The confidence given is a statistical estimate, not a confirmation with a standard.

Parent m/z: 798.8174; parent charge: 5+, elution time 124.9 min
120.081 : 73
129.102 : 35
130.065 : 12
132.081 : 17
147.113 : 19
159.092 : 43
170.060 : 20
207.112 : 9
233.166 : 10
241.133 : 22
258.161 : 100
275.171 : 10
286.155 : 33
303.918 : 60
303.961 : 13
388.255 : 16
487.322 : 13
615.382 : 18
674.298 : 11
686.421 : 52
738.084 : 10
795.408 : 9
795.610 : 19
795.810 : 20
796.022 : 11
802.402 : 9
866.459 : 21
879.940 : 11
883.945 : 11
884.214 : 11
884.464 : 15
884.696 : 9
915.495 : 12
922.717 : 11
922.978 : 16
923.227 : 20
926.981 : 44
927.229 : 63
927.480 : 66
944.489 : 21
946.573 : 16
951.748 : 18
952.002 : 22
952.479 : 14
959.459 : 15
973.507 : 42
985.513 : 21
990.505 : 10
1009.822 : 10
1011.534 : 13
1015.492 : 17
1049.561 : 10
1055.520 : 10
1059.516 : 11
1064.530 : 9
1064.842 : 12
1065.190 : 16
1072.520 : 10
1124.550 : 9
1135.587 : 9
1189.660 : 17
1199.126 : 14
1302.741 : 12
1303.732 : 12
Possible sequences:
* WVTAKEEDLSSFSIADLKDLSSHQLNEFLAQVLQK [99%]
Modifications: none | Molecular formula: C179H281N45O58 | Monoisotopic mass: 3989.0422 Da | From protein: Leukotriene A-4 hydrolase (Lta4h, P24527) | Protein positions: 476-510 | Organism: Mus musculus | Neutral mass: 3989.051 Da
Assigned peaks: immonium F (120.081), y1-H2O (129.102), y1 (147.113), immonium W (159.092), a2 (258.161), y2 (275.171), b2 (286.155), y3 (388.255), y4 (487.322), y5 (615.382), y6 (686.421), precursor-NH3^5 (795.408), precursor-NH3^5 iso1 (795.610), precursor-NH3^5 iso2 (795.810), y23+++ (866.459), y24+++ (915.495), y25+++ (944.489), y8 (946.573), b8 (959.459), y26+++ (973.507), y17++ (985.513), b27+++ (1015.492), y18++ (1049.561), b9-NH3 (1055.520), b19-H2O++ (1059.516), b28+++ (1064.530), b9 (1072.520), y30+++ (1135.587), y10 (1189.660), y21++ (1199.126), y11 (1302.741)

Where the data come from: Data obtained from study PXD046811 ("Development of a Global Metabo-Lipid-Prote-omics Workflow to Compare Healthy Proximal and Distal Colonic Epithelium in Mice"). The analysed material came from Mus musculus. Enzyme used for proteolysis: trypsin. MS2 spectra: HCD, acquired on Q Exactive HF-X.